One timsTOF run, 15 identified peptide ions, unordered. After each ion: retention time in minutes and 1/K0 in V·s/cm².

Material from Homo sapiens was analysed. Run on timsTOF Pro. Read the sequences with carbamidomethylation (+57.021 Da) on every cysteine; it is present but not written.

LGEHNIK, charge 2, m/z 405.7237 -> 1/K0 0.783, RT 14.9 min
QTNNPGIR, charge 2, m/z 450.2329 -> 1/K0 0.791, RT 8.8 min
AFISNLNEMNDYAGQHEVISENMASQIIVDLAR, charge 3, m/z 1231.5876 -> 1/K0 1.207, RT 101.2 min
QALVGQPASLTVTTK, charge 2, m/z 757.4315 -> 1/K0 1.054, RT 49.6 min
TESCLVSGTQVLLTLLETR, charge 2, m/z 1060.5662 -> 1/K0 1.237, RT 106.6 min
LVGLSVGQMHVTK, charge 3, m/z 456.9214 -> 1/K0 0.777, RT 48.7 min
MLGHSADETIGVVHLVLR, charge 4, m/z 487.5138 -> 1/K0 0.838, RT 67.4 min
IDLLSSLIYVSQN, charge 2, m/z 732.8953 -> 1/K0 1.003, RT 105.2 min
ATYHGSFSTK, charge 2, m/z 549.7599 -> 1/K0 0.879, RT 15.5 min
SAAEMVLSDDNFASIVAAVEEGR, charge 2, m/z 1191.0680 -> 1/K0 1.294, RT 103.2 min
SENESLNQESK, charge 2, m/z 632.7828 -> 1/K0 0.899, RT 14.0 min
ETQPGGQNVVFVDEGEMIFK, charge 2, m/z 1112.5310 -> 1/K0 1.249, RT 81.3 min
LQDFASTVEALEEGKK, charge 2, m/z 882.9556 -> 1/K0 1.199, RT 66.5 min
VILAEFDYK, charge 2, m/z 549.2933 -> 1/K0 0.905, RT 59.6 min
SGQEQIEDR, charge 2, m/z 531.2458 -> 1/K0 0.850, RT 14.4 min